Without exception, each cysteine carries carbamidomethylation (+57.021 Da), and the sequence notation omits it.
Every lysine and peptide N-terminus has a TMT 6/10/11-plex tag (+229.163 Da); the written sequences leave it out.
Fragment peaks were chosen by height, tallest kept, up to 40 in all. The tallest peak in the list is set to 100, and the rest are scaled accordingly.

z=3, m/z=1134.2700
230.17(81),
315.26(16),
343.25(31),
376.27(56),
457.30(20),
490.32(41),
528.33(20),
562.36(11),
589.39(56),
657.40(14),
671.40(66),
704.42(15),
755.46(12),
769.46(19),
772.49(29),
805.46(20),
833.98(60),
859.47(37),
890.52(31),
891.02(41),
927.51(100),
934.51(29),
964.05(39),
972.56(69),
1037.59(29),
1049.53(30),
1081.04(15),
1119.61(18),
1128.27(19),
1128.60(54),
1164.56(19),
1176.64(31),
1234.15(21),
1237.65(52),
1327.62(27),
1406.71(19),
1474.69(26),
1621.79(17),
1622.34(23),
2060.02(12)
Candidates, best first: {"LNAGGGLDGKPVELFFYDDETDVNK": "98%"}
Modified residues: only the fixed ones
Molecular formula: C145[13C]12H241N32[15N]3O48
Calculated mass: 3399.7807 Da
Error: +2.2 ppm
Explained intensity: 81%
Bond coverage: 18 of 24
Interpreted peaks:
230.17(81) (tag ion),
315.26(16) (a1),
343.25(31) (b1),
376.27(56) (y1),
457.30(20) (b2),
490.32(41) (y2),
528.33(20) (b3),
562.36(11) (unknown),
589.39(56) (y3),
657.40(14) (unknown),
671.40(66) (b10++),
704.42(15) (y4),
755.46(12) (unknown),
769.46(19) (b12++),
772.49(29) (unknown),
805.46(20) (y5),
833.98(60) (b13++),
859.47(37) (unknown),
890.52(31) (b14++),
891.02(41) (b14++ isotope),
927.51(100) (b8),
934.51(29) (y6),
964.05(39) (b15++),
972.56(69) (unknown),
1037.59(29) (b16++),
1049.53(30) (y7),
1081.04(15) (unknown),
1119.61(18) (unknown),
1128.27(19) (parent-H2O+++),
1128.60(54) (parent-NH3+++),
1164.56(19) (y8),
1176.64(31) (b18++),
1234.15(21) (b19++),
1237.65(52) (y17++),
1327.62(27) (y9),
1406.71(19) (b22++),
1474.69(26) (y10),
1621.79(17) (unknown),
1622.34(23) (unknown),
2060.02(12) (y15)

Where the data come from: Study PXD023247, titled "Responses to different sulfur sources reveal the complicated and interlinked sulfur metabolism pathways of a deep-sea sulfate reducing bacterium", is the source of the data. Sampled organism(s): Oceanidesulfovibrio marinus. Sample conditions: run type: fraction series; strain: CS1; material: cells. The proteins had been digested by trypsin. The fragmentation method was HCD, and the measurements were made on Q Exactive Plus.